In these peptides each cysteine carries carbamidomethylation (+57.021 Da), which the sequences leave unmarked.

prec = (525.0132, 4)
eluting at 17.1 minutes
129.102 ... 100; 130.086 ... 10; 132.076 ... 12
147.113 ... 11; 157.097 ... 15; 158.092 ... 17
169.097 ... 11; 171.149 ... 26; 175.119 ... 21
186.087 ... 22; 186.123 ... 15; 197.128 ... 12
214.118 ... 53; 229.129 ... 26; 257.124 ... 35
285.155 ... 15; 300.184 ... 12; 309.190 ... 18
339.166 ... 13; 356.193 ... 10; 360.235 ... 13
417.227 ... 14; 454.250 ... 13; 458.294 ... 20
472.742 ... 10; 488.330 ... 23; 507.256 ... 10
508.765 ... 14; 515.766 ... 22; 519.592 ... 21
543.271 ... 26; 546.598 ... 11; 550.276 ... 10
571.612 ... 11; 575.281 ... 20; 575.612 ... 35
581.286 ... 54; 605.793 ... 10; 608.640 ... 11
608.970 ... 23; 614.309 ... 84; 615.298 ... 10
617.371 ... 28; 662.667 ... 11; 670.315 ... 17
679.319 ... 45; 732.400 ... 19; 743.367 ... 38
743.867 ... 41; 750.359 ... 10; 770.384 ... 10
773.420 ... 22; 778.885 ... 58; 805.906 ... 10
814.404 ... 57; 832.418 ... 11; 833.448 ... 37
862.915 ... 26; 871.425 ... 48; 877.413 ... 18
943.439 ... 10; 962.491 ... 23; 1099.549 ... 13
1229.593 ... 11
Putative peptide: [Carbamyl]-GGVVNAAKEEHETDEKRGK (confident)
Error: -0.5 ppm
Explained intensity: 72%
Organism: Homo sapiens
Observed mass: 2096.024 Da
Residues whose order the peaks leave open: G1-V3, R17-G18
Fragment assignments: 129.102 = y_1-H2O; 130.086 = y_1-NH3; 147.113 = y_1; 157.097 = internal GV; 158.092 = internal NA-CO; 186.087 = internal NA; 186.123 = y_2-H2O; 214.118 = internal VN; 229.129 = a_3; 257.124 = b_3; 285.155 = internal VNA; 300.184 = y_5-H2O 2+; 309.190 = y_5 2+; 356.193 = b_4; 360.235 = y_3; 417.227 = y_7 2+; 472.742 = y_8-H2O 2+; 488.330 = y_4; 519.592 = y_13 3+; 543.271 = y_14 3+; 550.276 = y_9 2+; 581.286 = y_15 3+; 605.793 = y_10-H2O 2+; 614.309 = y_16 3+; 617.371 = y_5; 670.315 = y_11-H2O 2+; 679.319 = y_11 2+; 732.400 = y_6; 743.367 = y_12 2+; 743.867 = y_12 2+ 13C; 778.885 = y_13 2+; 814.404 = y_14 2+; 833.448 = y_7; 862.915 = y_15-NH3 2+; 871.425 = y_15 2+; 962.491 = y_8; 1099.549 = y_9

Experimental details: The sample was sourced from Homo sapiens. The sample: clinical group: histologically normal; time: fetal; material: ovary; extract: basic reversed-phase peptide fractionation; method: basic reversed-phase fractionation, LTQ Orbitrap Elite; fraction: 06. The protein sample was treated with trypsin for digestion. Dissociation method: HCD.